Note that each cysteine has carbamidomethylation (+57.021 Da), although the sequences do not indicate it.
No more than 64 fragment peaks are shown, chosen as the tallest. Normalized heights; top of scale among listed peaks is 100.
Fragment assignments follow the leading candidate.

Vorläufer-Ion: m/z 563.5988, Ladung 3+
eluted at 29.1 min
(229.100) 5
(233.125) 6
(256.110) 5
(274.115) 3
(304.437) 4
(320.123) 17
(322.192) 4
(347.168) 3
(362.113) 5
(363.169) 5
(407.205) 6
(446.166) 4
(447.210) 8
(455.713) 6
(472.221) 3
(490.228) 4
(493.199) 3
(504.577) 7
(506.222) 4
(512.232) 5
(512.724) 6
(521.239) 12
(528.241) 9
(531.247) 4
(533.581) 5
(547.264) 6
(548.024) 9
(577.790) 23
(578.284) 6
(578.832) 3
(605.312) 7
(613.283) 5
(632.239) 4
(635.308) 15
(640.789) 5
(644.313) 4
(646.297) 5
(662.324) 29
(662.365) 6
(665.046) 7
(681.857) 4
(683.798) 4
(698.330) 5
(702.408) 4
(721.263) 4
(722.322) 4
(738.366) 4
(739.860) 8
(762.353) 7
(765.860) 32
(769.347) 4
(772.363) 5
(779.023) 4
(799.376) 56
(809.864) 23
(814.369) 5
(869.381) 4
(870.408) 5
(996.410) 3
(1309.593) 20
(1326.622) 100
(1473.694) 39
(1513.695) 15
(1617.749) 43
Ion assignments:
ion	m/z
y2	322.192
y5	605.312
y6	662.324
y7	799.376
y9²⁺	521.239
y10²⁺	577.790
y11²⁺	635.308
y12	1326.622
y13	1473.694
y14²⁺	765.860
y15	1617.749
b4	363.169
b8	762.353
y6-H2O	644.313
y8-NH3²⁺	455.713
y9-H2O²⁺	512.232
y9-NH3²⁺	512.724
y12-NH3	1309.593
y14-NH3	1513.695
internal FGD	320.123
Top candidate: ASGFGDLNQHGPDAFR 0.99
Modifications: none
Molecular formula: C73H105N23O24
Theoretical neutral mass: 1687.7703 Da
Precursor error: +2.5 ppm
Bonds covered: 12 of 15
Organism: Brucella abortus
Observed mass: 1687.775 Da
Stretches of unproven order: P12-A14, F15-R16

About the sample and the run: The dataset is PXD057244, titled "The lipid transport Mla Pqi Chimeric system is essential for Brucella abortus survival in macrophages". Sample from Brucella abortus. The sample: material: cell lysate; extract: Strep-tag affinity pull-down of MpcA (MagStrep XT beads). For digestion, trypsin was used. What were the spectra measured on? timsTOF Pro.